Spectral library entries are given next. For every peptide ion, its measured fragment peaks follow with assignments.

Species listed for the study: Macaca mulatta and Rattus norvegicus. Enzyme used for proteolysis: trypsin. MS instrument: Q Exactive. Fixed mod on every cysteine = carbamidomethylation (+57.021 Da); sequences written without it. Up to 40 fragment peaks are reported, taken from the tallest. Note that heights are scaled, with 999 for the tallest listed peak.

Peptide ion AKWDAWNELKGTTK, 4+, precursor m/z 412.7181
123.080[148];
129.066[81];
129.102[999] "y1-H2O";
130.065[285];
130.086[121] "y1-NH3";
131.081[73];
132.080[126];
133.101[91];
136.075[138];
137.009[161];
147.113[159] "y1";
153.102[77];
159.093[630] "Imm-W";
161.078[104];
169.060[74];
169.086[105];
170.060[161];
186.087[75];
187.086[84];
200.138[91] "b2";
223.154[100];
226.154[103];
244.091[88];
244.164[207];
248.160[87] "y2";
251.148[108];
254.120[252];
256.117[105];
292.921[74];
332.135[196];
334.130[420];
394.240[75];
406.229[249] "y4";
445.751[109] "y8(2+)";
479.242[76];
501.243[165] "b4";
534.324[140] "y5";
572.284[83] "b5";
647.407[113] "y6";
776.447[85] "y7"
Assignment confidence: 0.99